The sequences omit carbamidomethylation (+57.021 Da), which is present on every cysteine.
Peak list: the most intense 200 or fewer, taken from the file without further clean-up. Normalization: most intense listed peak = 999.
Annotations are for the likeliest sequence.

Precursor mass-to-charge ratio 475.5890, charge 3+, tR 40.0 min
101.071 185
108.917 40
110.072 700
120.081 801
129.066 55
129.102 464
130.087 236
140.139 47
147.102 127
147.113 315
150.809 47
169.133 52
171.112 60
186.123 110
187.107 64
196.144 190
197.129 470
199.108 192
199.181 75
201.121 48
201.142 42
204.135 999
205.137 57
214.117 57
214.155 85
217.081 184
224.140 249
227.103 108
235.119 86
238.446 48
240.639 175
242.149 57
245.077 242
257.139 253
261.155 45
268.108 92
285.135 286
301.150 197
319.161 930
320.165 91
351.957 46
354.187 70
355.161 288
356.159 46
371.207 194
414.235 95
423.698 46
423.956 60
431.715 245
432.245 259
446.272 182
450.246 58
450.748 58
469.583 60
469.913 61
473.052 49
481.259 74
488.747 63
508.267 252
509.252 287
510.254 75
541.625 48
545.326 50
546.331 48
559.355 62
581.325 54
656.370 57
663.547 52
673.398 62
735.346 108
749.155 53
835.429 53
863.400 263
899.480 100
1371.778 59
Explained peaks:
m/z 101.071: a1
m/z 110.072: imm(H)
m/z 120.081: imm(F)
m/z 129.102: y1-H2O
m/z 130.087: y1-NH3
m/z 147.113: y1
m/z 186.123: y2-H2O
m/z 187.107: y2-NH3
m/z 199.108: int(PE-CO)
m/z 204.135: y2
m/z 205.137: y2 iso1
m/z 214.155: a2
m/z 224.140: b2-H2O
m/z 227.103: int(PE)
m/z 235.119: int(HP)
m/z 242.149: b2
m/z 257.139: int(FH-CO)
m/z 285.135: int(FH)
m/z 301.150: y3-H2O
m/z 319.161: y3
m/z 320.165: y3 iso1
m/z 355.161: int(PEQ)
m/z 371.207: b3-H2O
m/z 414.235: y4-H2O
m/z 431.715: b7-H2O(2+)
m/z 432.245: y4
m/z 450.246: y8(2+)
m/z 450.748: y8(2+) iso1
m/z 469.583: p-H2O(3+)
m/z 469.913: p-NH3(3+)
m/z 488.747: b8-NH3(2+)
m/z 508.267: b4-H2O
m/z 509.252: b4-NH3
m/z 510.254: b4-NH3 iso1
m/z 545.326: y5
m/z 656.370: y6-NH3
m/z 673.398: y6
m/z 735.346: b6-NH3
m/z 863.400: b7-NH3
m/z 899.480: y8
Best hit: QLFHPEQLIN[Deamidated]GK
Estimated confidence: 0.99
Next best: -
Modified residues: deamidation on N10
Chemical formula: C65H101N17O19
Monoisotopic mass: 1423.7460 Da
Precursor error: -0.6 ppm
Intensity explained: 75%
Neutral mass: 1423.745 Da

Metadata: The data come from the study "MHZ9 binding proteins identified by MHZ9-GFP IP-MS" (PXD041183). The biological source of the sample is Oryza sativa. Experimental condition: material: etiolated seedlings; treatment: ethylene; dose: 10 μL/L; time: 8 h ethylene, 2-day-old seedlings; extract: GFP-Trap immunoprecipitation. For digestion, trypsin was used. Mass spectrometer: Q Exactive.